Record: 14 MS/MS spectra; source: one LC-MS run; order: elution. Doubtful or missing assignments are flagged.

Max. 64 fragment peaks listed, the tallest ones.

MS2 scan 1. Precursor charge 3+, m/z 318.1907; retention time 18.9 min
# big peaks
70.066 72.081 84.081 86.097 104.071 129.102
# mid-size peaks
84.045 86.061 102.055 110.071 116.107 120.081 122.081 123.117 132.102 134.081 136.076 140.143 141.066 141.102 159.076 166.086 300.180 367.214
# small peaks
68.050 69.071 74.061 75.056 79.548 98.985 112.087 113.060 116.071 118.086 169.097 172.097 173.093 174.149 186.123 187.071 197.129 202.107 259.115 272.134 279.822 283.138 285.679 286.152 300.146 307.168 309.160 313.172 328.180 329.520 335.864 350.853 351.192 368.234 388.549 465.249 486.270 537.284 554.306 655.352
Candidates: not identified

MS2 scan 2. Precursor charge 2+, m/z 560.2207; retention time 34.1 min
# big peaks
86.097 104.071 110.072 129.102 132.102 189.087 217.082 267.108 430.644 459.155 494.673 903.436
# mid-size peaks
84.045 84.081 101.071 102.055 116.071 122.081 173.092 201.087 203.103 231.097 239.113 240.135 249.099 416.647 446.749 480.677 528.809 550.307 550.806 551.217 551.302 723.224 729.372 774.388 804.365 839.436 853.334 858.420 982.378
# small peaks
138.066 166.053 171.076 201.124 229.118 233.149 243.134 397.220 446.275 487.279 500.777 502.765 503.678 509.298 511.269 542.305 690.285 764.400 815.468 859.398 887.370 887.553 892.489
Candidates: no confident match

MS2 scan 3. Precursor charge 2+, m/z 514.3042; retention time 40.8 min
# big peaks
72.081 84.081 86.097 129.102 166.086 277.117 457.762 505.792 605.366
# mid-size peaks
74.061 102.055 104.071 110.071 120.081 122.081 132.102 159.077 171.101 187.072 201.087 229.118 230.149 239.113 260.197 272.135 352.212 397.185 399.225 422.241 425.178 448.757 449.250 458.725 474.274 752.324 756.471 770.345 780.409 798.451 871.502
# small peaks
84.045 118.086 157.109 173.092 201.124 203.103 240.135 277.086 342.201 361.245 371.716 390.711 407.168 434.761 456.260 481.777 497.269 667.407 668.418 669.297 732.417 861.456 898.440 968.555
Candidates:
1) RDLAARNVL [favoured, 70%]
2) RDIAARNVL [outside chance, 25%]
I/L variants: identical fragment masses.
Assigned peaks, assuming the first: 72.081 (imm(V)), 86.097 (imm(L/I)), 132.102 (y1), 272.135 (b2), 342.201 (b6++), 390.711 (b7-NH3++), 399.225 (b7++), 448.757 (b8++), 456.260 (b4), 505.792 (precursor-NH3++), 756.471 (y7), 780.409 (b7-NH3), 871.502 (y8)
Probably co-isolated: GETHPFTKL (2+, m/z 515.27): 187.072 (b2), 260.197 (y2), 361.245 (y3), 425.178 (b4), 605.366 (y5), 669.297 (b6), 770.345 (b7), 898.440 (b8)

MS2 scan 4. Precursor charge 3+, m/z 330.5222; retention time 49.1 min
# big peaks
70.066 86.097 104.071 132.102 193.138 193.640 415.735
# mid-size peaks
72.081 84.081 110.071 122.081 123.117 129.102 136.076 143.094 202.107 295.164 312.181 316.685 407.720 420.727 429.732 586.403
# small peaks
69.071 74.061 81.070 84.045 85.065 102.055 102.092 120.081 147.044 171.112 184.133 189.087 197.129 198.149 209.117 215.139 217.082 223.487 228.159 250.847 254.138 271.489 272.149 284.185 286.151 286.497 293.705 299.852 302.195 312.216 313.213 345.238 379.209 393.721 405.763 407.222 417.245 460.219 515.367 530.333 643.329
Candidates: unassigned

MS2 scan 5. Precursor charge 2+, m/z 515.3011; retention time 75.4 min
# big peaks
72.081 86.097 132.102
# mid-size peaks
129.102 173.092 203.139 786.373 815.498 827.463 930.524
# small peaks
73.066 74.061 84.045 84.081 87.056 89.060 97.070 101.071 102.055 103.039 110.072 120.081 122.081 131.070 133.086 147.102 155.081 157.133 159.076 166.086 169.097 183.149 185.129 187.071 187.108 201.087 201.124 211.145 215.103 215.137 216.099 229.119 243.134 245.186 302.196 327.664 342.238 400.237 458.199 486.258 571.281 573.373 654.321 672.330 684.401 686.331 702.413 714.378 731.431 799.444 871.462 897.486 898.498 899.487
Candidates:
1) VDLERTIAL [secure, 98%]
Formula: C45H80N12O15; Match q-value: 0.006
Assigned peaks: 72.081 (imm(V)), 74.061 (imm(T)), 84.045 (imm(E-H2O)), 86.097 (imm(L/I)), 102.055 (imm(E)), 132.102 (y1), 185.129 (y2-H2O), 187.108 (a2), 201.124 (int DL-CO), 203.139 (y2), 215.103 (b2), 215.137 (int TI), 229.119 (int DL), 243.134 (int LE), 573.373 (y5), 684.401 (y6-H2O), 702.413 (y6), 714.378 (b6), 815.498 (y7), 827.463 (b7), 898.498 (b8), 930.524 (y8)

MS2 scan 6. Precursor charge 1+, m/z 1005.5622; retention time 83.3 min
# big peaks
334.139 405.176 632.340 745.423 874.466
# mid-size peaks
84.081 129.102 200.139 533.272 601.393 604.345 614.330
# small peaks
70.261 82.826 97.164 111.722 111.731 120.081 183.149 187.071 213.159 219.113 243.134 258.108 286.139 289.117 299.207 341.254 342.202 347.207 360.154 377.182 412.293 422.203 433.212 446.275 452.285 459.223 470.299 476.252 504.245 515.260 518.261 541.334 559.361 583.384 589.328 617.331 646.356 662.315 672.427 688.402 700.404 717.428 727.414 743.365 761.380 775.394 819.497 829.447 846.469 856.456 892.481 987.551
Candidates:
1) ADFAKVLEL [outside chance, 25%]
Assigned peaks: 84.081 (imm(K-NH3)), 120.081 (imm(F)), 187.071 (b2), 200.139 (int AK), 213.159 (int VL), 219.113 (int FA), 243.134 (y2-H2O), 299.207 (int AKV), 334.139 (b3), 341.254 (int KVL), 342.202 (int VLE), 347.207 (int FAK), 377.182 (a4), 405.176 (b4), 412.293 (int AKVL), 446.275 (int FAKV), 470.299 (int KVLE), 515.260 (b5-H2O), 533.272 (b5), 583.384 (y5-H2O), 601.393 (y5), 604.345 (a6), 614.330 (b6-H2O), 632.340 (b6), 672.427 (y6), 717.428 (a7), 727.414 (b7-H2O), 745.423 (b7), 819.497 (y7), 846.469 (a8), 856.456 (b8-H2O), 874.466 (b8), 987.551 (precursor-H2O)

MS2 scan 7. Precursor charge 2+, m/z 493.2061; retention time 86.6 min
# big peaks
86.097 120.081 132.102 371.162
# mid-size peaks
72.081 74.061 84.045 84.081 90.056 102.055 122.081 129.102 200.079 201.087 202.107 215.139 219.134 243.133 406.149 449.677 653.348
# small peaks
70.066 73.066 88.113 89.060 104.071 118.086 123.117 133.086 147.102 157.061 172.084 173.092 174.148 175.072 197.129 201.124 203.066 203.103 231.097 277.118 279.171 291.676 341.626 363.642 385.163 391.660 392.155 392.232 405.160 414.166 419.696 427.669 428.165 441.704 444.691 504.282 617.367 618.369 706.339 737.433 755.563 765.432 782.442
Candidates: unidentified

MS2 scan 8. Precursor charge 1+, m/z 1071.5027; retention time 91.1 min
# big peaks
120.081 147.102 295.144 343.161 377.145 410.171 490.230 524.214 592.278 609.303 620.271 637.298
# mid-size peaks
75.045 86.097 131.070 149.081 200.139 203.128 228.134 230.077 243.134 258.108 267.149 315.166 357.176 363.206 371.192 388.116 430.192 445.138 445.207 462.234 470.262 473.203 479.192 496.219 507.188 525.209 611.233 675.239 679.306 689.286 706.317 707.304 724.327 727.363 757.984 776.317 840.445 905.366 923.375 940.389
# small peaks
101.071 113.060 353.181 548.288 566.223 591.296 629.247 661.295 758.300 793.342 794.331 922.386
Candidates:
1) FFDNISSEL [probable, 95%]
Formula: C49H70N10O17; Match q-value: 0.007
Assigned peaks: 86.097 (imm(L/I)), 120.081 (imm(F)), 243.134 (y2-H2O), 267.149 (a2), 295.144 (b2), 315.166 (int NIS), 343.161 (int DNI), 377.145 (int FDN), 410.171 (b3), 430.192 (int DNIS), 490.230 (int FDNI), 496.219 (a4), 507.188 (b4-NH3), 524.214 (b4), 548.288 (y5), 609.303 (a5), 620.271 (b5-NH3), 637.298 (b5), 706.317 (b6-H2O), 707.304 (b6-NH3), 724.327 (b6), 794.331 (b7-NH3), 922.386 (b8-H2O), 923.375 (b8-NH3)

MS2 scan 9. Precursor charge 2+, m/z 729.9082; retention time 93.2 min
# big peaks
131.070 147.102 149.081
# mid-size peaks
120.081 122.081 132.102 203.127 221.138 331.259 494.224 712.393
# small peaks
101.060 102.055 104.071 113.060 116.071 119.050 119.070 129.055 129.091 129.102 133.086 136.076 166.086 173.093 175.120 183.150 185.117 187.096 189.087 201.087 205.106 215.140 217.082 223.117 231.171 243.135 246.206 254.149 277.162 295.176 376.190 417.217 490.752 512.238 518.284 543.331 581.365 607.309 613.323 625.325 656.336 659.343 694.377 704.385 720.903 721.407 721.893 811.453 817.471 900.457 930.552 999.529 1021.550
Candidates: unidentified

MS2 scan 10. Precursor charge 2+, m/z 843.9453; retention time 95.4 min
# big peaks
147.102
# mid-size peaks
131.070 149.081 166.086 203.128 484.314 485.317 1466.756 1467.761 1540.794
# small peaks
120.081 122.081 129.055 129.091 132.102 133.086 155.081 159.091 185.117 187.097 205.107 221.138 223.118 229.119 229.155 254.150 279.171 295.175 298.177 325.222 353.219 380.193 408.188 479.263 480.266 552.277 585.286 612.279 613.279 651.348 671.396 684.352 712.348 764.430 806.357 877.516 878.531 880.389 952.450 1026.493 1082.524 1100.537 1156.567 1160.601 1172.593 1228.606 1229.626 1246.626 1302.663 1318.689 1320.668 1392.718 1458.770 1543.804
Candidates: no peptide assigned

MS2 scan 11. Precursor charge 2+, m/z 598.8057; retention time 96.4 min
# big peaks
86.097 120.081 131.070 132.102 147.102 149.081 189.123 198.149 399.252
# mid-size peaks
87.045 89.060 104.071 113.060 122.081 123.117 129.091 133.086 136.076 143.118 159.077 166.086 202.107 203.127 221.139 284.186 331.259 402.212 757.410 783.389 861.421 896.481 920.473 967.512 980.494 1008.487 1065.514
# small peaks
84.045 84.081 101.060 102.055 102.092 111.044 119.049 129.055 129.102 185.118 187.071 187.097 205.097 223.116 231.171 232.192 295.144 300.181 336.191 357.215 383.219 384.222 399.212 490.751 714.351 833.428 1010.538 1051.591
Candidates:
1) GENGRLSFFGL [probable, 95%]
Formula: C54H81N15O16; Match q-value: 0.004
Assigned peaks: 84.045 (imm(E-H2O)), 86.097 (imm(L/I)), 102.055 (imm(E)), 120.081 (imm(F)), 132.102 (y1), 159.077 (a2), 187.071 (b2), 189.123 (y2), 336.191 (y3), 714.351 (b7), 833.428 (a8), 861.421 (b8), 980.494 (a9), 1008.487 (b9), 1010.538 (y9), 1065.514 (b10)

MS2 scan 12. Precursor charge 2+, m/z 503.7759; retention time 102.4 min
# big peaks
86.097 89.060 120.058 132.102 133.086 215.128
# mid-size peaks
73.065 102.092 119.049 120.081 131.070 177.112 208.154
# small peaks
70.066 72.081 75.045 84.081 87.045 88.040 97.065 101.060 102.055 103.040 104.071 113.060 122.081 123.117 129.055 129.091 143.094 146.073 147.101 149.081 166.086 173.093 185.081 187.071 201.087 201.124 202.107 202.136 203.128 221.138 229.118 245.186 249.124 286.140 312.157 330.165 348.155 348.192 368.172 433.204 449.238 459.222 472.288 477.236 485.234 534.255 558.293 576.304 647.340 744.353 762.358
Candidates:
1) VETFVADIL [secure, 98%]
Formula: C47H75N9O15; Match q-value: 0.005
Assigned peaks: 72.081 (imm(V)), 86.097 (imm(L/I)), 88.040 (imm(D)), 102.055 (imm(E)), 120.081 (imm(F)), 132.102 (y1), 201.124 (a2), 229.118 (b2), 245.186 (y2), 286.140 (int VAD), 312.157 (b3-H2O), 330.165 (b3), 348.192 (int TFV), 449.238 (a4), 459.222 (b4-H2O), 477.236 (b4), 558.293 (b5-H2O), 576.304 (b5), 647.340 (b6), 744.353 (b7-H2O)

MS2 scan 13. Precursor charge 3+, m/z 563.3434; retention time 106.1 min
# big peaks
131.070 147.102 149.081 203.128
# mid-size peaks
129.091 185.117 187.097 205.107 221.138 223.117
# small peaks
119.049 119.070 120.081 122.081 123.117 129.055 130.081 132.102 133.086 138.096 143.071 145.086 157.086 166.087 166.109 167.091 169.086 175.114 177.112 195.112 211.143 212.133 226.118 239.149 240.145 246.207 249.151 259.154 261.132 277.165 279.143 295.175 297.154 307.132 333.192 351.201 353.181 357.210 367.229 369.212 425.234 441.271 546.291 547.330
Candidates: no peptide assigned

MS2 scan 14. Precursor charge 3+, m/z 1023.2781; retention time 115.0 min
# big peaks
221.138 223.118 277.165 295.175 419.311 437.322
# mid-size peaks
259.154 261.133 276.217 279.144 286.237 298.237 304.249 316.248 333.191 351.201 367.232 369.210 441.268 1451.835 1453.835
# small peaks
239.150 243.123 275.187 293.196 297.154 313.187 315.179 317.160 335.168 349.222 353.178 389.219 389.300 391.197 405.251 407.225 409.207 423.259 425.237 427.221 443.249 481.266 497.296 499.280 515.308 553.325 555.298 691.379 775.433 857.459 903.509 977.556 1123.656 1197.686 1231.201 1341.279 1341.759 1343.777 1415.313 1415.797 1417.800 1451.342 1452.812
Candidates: unknown

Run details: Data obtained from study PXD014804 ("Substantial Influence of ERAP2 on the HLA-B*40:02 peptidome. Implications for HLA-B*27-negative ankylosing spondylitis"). Species: Homo sapiens. Sample conditions: strain: HMy2.C1R transfected with HLA-B*40:02; material: B lymphoblastoid cells; extract: HLA class I-bound peptides (W6/32 immunoaffinity, acid elution). Undigested sample; no protease applied. Recorded with HCD fragmentation (instrument: Q Exactive).